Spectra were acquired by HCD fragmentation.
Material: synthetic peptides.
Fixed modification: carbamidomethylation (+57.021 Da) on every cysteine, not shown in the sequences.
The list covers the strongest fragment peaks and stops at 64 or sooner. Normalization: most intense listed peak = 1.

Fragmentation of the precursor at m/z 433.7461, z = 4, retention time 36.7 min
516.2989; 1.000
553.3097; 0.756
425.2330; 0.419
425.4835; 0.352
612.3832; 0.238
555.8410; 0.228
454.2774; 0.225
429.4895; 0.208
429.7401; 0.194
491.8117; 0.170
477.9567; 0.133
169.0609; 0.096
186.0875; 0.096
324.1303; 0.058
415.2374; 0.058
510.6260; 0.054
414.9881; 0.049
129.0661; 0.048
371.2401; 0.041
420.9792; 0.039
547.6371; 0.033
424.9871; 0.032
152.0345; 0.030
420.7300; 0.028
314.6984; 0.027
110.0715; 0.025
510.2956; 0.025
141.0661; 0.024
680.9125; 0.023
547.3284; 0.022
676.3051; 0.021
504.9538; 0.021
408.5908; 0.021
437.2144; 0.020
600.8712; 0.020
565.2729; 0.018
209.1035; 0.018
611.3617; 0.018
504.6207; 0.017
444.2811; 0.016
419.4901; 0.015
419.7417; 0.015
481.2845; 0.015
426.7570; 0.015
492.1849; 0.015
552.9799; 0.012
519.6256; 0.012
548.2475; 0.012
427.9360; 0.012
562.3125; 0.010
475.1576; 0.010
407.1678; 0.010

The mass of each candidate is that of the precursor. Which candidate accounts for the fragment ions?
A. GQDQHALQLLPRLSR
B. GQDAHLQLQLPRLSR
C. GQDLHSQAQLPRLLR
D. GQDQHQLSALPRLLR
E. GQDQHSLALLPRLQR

Option B. b and y ion matches: 6 for A, 11 for B, 3 for C, 3 for D and 3 for E.

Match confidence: very strong
Fragment ions:
110.0715  H immonium
169.0609  b2-NH3
186.0875  b2
209.1035  internal AH
314.6984  y5++
324.1303  internal DAH
371.2401  y6++
408.5908  y10+++
419.4901  y14++++
419.7417  y14++++ M+1
426.7570  y7-NH3++
429.4895  parent-NH3++++
429.7401  parent-NH3++++ M+1
437.2144  internal DAHL
454.2774  y11+++
477.9567  y12+++
491.8117  y8++
492.1849  b5-NH3
516.2989  y13+++
547.3284  y9-NH3++
555.8410  y9++
611.3617  y5-NH3
612.3832  y10++
680.9125  y11++